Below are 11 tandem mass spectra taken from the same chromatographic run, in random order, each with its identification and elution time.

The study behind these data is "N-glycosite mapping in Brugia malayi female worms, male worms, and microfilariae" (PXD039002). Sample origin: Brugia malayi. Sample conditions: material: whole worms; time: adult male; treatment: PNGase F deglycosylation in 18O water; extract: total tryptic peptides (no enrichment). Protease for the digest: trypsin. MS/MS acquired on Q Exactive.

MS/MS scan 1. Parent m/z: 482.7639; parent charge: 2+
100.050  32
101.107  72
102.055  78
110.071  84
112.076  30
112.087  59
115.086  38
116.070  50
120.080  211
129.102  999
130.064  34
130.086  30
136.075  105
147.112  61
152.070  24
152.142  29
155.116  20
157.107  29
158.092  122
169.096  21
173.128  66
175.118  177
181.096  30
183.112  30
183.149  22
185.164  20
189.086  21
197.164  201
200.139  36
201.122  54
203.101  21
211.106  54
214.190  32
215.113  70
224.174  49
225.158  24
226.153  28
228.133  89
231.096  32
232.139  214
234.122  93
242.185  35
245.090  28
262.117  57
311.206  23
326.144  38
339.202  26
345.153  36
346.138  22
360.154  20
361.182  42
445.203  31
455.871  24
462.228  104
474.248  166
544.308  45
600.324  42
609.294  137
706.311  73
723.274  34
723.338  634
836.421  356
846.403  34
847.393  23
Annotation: y(1) = 175.12; y(2) = 232.14; y(3) = 361.18; y(4) = 462.23; y(5) = 609.29; y(6) = 723.34; y(7) = 836.42; b(2) = 242.19; y(1)-H2O = 157.11; y(1)-NH3 = 158.09; y(2)-NH3 = 215.11; y(4)-NH3 = 445.20; y(6)-NH3 = 706.31; b(2)-H2O = 224.17; b(2)-NH3 = 225.16; b(3)-NH3 = 339.20; a(1) = 101.11; a(2) = 214.19; prec-NH3 2+ = 474.25; int IN-CO = 200.14; int TE-CO = 203.10; int IN = 228.13; int TE = 231.10; int NF-CO = 234.12; int NF = 262.12; immonium E = 102.06; immonium R-NH3 = 112.09; immonium F = 120.08
Matches:
1) KINFTEGR: high
RT (min): 135.7

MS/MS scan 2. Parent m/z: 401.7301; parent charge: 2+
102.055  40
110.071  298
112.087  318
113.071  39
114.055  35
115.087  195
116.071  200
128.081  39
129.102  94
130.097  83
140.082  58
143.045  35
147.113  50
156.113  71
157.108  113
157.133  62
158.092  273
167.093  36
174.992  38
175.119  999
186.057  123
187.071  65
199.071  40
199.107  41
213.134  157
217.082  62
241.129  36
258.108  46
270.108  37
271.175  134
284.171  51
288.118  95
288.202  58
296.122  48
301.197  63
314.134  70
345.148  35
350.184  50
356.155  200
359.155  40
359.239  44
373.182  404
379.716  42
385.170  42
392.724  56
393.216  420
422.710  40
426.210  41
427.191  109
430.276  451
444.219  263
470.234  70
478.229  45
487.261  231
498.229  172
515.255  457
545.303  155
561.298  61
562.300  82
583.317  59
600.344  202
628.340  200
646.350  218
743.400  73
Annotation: y(1) = 175.12; y(2) = 288.20; y(3) = 359.24; y(4) = 430.28; y(5) = 545.30; y(6) = 646.35; b(3) = 373.18; b(4) = 444.22; b(5) = 515.26; b(6) = 628.34; y(1)-H2O = 157.11; y(1)-NH3 = 158.09; y(2)-NH3 = 271.18; b(2)-NH3 = 241.13; b(3)-NH3 = 356.16; b(4)-H2O = 426.21; b(4)-NH3 = 427.19; b(5)-NH3 = 498.23; a(5) = 487.26; a(6) = 600.34; prec-H2O 2+ = 392.72; prec-NH3 2+ = 393.22; int DA = 187.07; int TD-H2O = 199.07; int TD = 217.08; int DAA = 258.11; int TDA-H2O = 270.11; int TDA = 288.12; int TDAA = 359.16; immonium R-NH3 = 112.09
Matches:
1) RTDAAIR: high
RT (min): 11.5

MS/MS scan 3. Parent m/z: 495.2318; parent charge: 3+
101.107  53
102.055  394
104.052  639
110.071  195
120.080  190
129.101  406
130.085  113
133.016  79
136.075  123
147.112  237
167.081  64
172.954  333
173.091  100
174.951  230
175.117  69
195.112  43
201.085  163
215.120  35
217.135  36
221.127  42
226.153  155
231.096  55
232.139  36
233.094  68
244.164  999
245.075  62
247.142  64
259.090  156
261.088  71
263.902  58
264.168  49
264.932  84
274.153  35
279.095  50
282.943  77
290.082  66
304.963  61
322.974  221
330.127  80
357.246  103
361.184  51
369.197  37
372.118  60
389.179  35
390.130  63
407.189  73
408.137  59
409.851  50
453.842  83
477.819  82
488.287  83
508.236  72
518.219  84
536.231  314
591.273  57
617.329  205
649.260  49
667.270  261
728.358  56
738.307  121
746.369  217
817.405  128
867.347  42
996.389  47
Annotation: y(1) = 147.11; y(2) = 244.16; y(3) = 357.25; y(4) = 488.29; y(5) = 617.33; y(6) = 746.37; y(7) = 817.41; b(3) = 407.19; b(4) = 536.23; b(5) = 667.27; b(6) = 738.31; b(7) = 867.35; b(8) = 996.39; y(1)-H2O = 129.10; y(1)-NH3 = 130.09; y(2)-H2O = 226.15; y(6)-H2O = 728.36; b(2)-H2O = 274.15; b(3)-H2O = 389.18; b(4)-H2O = 518.22; b(5)-H2O = 649.26; a(1) = 101.11; a(2) = 264.17; a(4) = 508.24; int AE-CO = 173.09; int AE = 201.09; int EE-CO = 231.10; int EM-CO = 233.09; int DE = 245.08; int EE = 259.09; int EM = 261.09; int YD = 279.10; int AEE = 330.13; int EEM-H2O = 372.12; int EEM = 390.13; int YDE = 408.14; immonium E = 102.06; immonium M = 104.05; immonium Y = 136.08
Matches:
1) KYDEMAEEMLPK: high
RT (min): 143.4

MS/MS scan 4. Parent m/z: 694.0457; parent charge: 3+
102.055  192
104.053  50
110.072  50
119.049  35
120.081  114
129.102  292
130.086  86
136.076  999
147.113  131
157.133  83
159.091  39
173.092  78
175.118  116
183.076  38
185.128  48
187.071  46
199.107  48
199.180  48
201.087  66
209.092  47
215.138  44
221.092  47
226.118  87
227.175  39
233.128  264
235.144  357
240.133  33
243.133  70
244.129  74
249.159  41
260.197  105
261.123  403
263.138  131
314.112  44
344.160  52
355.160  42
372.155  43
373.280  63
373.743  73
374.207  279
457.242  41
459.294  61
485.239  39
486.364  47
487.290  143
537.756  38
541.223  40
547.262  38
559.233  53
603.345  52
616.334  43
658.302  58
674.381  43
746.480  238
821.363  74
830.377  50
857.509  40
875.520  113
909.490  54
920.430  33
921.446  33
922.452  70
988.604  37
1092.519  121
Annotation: y(1) = 147.11; y(2) = 260.20; y(3) = 373.28; y(4) = 486.36; y(6) = 746.48; y(6) 2+ = 373.74; y(7) = 875.52; y(8) = 988.60; y(16) 2+ = 909.49; b(2) = 263.14; b(7) = 821.36; b(8) = 920.43; b(10) = 1092.52; y(1)-H2O = 129.10; y(1)-NH3 = 130.09; y(7)-H2O = 857.51; b(10)-H2O 2+ = 537.76; a(2) = 235.14; int AI-CO = 157.13; int TA = 173.09; int AI = 185.13; int GE = 187.07; int LI-CO = 199.18; int IE-CO = 215.14; int YG = 221.09; int LI = 227.18; int PY-CO = 233.13; int IE = 243.13; int DK = 244.13; int PY = 261.12; int PYL = 374.21; int PYLI = 487.29; immonium E = 102.06; immonium Y = 136.08
Matches:
1) VYGEDKEVTAIEPYLIIK: high
RT (min): 159.8

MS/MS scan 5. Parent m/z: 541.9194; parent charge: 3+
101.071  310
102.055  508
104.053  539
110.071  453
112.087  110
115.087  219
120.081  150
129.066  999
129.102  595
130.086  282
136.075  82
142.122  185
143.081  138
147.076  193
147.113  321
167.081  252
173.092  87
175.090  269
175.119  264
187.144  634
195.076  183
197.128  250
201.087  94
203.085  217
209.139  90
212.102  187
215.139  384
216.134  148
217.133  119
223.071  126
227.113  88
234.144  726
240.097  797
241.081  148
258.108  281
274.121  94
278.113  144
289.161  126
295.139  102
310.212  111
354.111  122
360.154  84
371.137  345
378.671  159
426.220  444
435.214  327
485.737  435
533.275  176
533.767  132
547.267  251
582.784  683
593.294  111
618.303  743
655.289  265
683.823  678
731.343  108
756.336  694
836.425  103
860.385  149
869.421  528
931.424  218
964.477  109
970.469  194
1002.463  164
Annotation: y(1) = 147.11; y(2) = 234.14; y(3) 2+ = 175.09; y(5) = 593.29; y(7) = 836.43; y(8) = 964.48; y(9) 2+ = 547.27; y(10) 2+ = 582.78; y(11) 2+ = 618.30; y(12) 2+ = 683.82; b(2) = 258.11; y(1)-H2O = 129.10; y(1)-NH3 = 130.09; y(2)-H2O = 216.13; b(2)-H2O = 240.10; b(2)-NH3 = 241.08; b(3)-H2O = 371.14; a(1) = 102.06; int MAA = 274.12; int PFD = 360.15; immonium Q = 101.07; immonium M = 104.05; immonium R-NH3 = 112.09; immonium F = 120.08
Matches:
1) EQMAAEQSRPFDSK: high
Looks chimeric with: ITITNDHNR/2 at m/z 542.28, with y(1) = 175.12; b(2) = 215.14; y(2) = 289.16; y(3) = 426.22; y(5) = 655.29; y(6) = 756.34; y(7) = 869.42; y(8) = 970.47
RT (min): 125.6

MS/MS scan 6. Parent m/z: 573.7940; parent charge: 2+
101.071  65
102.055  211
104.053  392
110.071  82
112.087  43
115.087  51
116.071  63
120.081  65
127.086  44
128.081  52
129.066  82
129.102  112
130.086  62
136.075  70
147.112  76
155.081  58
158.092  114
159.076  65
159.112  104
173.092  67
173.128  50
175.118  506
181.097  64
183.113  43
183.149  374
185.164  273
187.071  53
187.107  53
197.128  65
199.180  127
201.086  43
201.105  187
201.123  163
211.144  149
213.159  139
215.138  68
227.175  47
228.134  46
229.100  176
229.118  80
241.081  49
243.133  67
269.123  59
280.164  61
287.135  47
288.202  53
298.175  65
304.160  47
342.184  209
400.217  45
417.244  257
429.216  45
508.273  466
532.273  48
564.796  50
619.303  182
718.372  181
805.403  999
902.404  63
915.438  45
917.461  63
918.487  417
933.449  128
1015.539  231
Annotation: y(1) = 175.12; y(2) = 304.16; y(3) = 417.24; y(4) = 532.27; y(5) = 619.30; y(6) = 718.37; y(7) = 805.40; y(8) = 918.49; y(9) = 1015.54; y(9) 2+ = 508.27; b(2) = 229.10; b(3) = 342.18; b(4) = 429.22; y(1)-NH3 = 158.09; y(2)-NH3 = 287.14; y(3)-NH3 = 400.22; a(2) = 201.11; int SV-CO = 159.11; int IS-CO = 173.13; int IS-H2O = 183.11; int PI-CO = 183.15; int SV = 187.11; int IS = 201.12; int PI = 211.14; int LE-CO = 215.14; int DL = 229.12; int LE = 243.13; int PIS-H2O = 280.16; int PIS = 298.18; immonium E = 102.06; immonium M = 104.05; immonium R-NH3 = 112.09
Matches:
1) MPISVSDLER: high
RT (min): 130.6

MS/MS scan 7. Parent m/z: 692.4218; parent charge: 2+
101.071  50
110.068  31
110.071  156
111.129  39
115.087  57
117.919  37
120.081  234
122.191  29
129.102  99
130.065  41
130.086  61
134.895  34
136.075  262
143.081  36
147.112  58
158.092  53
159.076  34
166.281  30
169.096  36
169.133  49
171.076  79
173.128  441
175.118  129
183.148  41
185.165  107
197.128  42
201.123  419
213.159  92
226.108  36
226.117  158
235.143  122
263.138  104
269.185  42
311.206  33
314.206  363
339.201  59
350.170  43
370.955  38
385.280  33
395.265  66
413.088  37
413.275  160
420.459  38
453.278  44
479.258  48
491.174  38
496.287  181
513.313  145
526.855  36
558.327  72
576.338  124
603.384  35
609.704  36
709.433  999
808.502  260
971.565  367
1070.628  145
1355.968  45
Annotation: y(1) = 175.12; y(4) = 513.31; y(6) = 709.43; y(7) = 808.50; y(8) = 971.57; y(9) = 1070.63; b(2) = 201.12; b(3) = 314.21; b(4) = 413.28; b(5) = 576.34; y(1)-NH3 = 158.09; y(4)-NH3 = 496.29; b(4)-H2O = 395.27; b(5)-H2O = 558.33; a(2) = 173.13; a(4) = 385.28; int VP-CO = 169.13; int IV-CO = 185.17; int VP = 197.13; int IV = 213.16; int PQ = 226.12; int VY-CO = 235.14; int VY = 263.14; int PQL = 339.20; immonium Q = 101.07; immonium Y = 136.08
Matches:
1) SIIVYVPVPQLR: high
RT (min): 154.0

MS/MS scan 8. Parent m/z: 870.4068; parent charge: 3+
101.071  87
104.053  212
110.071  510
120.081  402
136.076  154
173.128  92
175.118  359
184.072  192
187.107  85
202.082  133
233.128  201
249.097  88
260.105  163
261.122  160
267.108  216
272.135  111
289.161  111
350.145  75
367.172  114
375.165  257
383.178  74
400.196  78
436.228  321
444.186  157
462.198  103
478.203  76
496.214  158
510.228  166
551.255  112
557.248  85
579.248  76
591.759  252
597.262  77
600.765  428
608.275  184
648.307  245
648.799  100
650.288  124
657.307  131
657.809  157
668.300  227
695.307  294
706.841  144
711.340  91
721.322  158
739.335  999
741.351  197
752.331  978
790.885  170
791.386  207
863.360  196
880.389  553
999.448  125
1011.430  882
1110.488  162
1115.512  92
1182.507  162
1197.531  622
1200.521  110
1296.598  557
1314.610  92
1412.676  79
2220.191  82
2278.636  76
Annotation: y(1) = 175.12; y(2) = 289.16; y(3) = 436.23; y(4) = 551.26; y(5) = 608.28; y(6) = 695.31; y(7) = 752.33; y(8) = 880.39; y(9) = 1011.43; y(10) = 1110.49; y(11) = 1197.53; y(12) = 1296.60; y(12) 2+ = 648.80; b(3) = 367.17; b(4) = 496.21; b(5) = 597.26; b(6) = 668.30; b(7) = 739.34; b(9) = 999.45; b(10) 2+ = 557.25; b(11) = 1200.52; b(11) 2+ = 600.77; b(12) 2+ = 657.31; b(13) = 1412.68; b(13) 2+ = 706.84; y(2)-NH3 = 272.14; y(8)-NH3 = 863.36; b(3)-NH3 = 350.15; b(4)-H2O = 478.20; b(5)-H2O = 579.25; b(6)-H2O = 650.29; b(7)-H2O = 721.32; b(11)-H2O = 1182.51; b(11)-H2O 2+ = 591.76; b(12)-H2O 2+ = 648.31; b(14)-H2O 2+ = 741.35; b(15)-H2O 2+ = 790.89; b(15)-NH3 2+ = 791.39; a(7) = 711.34; int NS-H2O = 184.07; int VS = 187.11; int NS = 202.08; int PY-CO = 233.13; int HE-H2O = 249.10; int MQ = 260.11; int PY = 261.12; int HE = 267.11; int PYN = 375.17; int PYNS = 462.20; immonium Q = 101.07; immonium M = 104.05; immonium H = 110.07; immonium F = 120.08; immonium Y = 136.08; b(12) 2+ isotope = 657.81
Matches:
1) TQHETAAPYNSIVSVMQGSGDFNR: high
RT (min): 152.9

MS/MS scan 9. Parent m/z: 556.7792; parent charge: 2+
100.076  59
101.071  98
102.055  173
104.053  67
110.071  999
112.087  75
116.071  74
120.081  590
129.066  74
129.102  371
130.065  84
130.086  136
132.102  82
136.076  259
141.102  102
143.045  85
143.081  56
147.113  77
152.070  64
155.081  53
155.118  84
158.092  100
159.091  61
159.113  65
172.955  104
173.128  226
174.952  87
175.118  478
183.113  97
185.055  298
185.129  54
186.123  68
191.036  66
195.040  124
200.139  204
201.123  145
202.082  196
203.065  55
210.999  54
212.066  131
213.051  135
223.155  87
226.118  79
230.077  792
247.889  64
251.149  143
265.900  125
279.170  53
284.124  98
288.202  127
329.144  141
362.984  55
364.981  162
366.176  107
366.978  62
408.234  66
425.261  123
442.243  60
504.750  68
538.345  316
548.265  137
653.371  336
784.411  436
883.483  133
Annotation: y(1) = 175.12; y(2) = 288.20; y(3) = 425.26; y(4) = 538.35; y(5) = 653.37; y(6) = 784.41; y(7) = 883.48; y(7) 2+ = 442.24; b(2) = 230.08; b(3) = 329.14; y(1)-NH3 = 158.09; y(3)-NH3 = 408.23; b(2)-H2O = 212.07; b(2)-NH3 = 213.05; a(2) = 202.08; prec-NH3 2+ = 548.27; int LH-CO = 223.16; int LH = 251.15; int DLH = 366.18; immonium M = 104.05; immonium H = 110.07; immonium R-NH3 = 112.09
Matches:
1) DNVMDLHLR: high
RT (min): 142.5

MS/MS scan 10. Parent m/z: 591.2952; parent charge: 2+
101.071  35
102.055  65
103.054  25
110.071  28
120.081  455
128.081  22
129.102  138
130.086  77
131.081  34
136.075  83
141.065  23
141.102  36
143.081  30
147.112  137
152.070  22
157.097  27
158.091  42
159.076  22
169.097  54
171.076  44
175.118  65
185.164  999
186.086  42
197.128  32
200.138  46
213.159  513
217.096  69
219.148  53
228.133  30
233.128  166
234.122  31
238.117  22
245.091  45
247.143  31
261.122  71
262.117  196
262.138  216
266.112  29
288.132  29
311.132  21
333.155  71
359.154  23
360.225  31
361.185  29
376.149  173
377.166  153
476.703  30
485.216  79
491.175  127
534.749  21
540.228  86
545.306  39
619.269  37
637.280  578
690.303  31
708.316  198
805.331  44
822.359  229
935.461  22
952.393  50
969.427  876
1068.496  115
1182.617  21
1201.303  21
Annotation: y(1) = 147.11; y(2) = 262.14; y(3) = 377.17; y(4) = 540.23; y(5) = 637.28; y(6) = 708.32; y(7) = 822.36; y(8) = 969.43; y(8) 2+ = 485.22; y(9) = 1068.50; y(9) 2+ = 534.75; b(2) = 213.16; b(3) = 360.23; b(5) = 545.31; y(1)-H2O = 129.10; y(1)-NH3 = 130.09; y(3)-H2O = 359.15; y(5)-H2O = 619.27; y(6)-H2O = 690.30; y(7)-NH3 = 805.33; y(8)-NH3 = 952.39; y(8)-NH3 2+ = 476.70; a(2) = 185.16; int AP-CO = 141.10; int NA-CO = 158.09; int AP = 169.10; int NA = 186.09; int VF-CO = 219.15; int PY-CO = 233.13; int FN-CO = 234.12; int VF = 247.14; int PY = 261.12; int FN = 262.12; int FNA = 333.16; int VFN = 361.19; int PYD = 376.15; int PYDD = 491.18; immonium F = 120.08; immonium Y = 136.08
Matches:
1) IVFNAPYDDK: high
RT (min): 122.6

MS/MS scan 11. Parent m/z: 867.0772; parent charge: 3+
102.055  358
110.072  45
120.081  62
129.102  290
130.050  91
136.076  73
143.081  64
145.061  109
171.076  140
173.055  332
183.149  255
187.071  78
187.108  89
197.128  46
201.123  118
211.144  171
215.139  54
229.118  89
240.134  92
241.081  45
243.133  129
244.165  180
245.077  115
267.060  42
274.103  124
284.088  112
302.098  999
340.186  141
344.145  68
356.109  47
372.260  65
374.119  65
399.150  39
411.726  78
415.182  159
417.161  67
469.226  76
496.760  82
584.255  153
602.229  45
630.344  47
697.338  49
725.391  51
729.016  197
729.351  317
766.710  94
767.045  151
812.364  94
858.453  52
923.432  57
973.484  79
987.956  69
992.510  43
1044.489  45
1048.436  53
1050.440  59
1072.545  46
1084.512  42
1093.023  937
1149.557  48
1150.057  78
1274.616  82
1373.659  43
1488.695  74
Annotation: y(2) = 244.17; y(3) = 372.26; y(5) = 630.34; y(7) = 858.45; y(8) = 973.48; y(9) = 1072.55; y(11) = 1274.62; y(12) = 1373.66; y(13) = 1488.70; y(16) 2+ = 923.43; y(17) 2+ = 987.96; y(18) 2+ = 1044.49; y(19) 2+ = 1093.02; y(20) 2+ = 1149.56; y(20) 3+ = 766.71; b(2) = 173.06; b(3) = 302.10; b(4) = 415.18; y(1)-H2O = 129.10; y(19)-NH3 2+ = 1084.51; b(3)-H2O = 284.09; a(2) = 145.06; a(3) = 274.10; int LP-CO = 183.15; int GE = 187.07; int VS = 187.11; int DI-CO = 201.12; int LP = 211.14; int EL-CO = 215.14; int DI = 229.12; int EL = 243.13; int ED = 245.08; int ELP = 340.19; int DID = 344.15; int EED-H2O = 356.11; int EED = 374.12; int DVSD = 417.16; int PLEE = 469.23; int PLEED = 584.26; int PLEEDI = 697.34; immonium E = 102.06; y(20) 3+ isotope = 767.05; y(20) 2+ isotope = 1150.06
Matches:
1) DGELPLEEDIDVSDVDLDEEKPK: high
RT (min): 145.6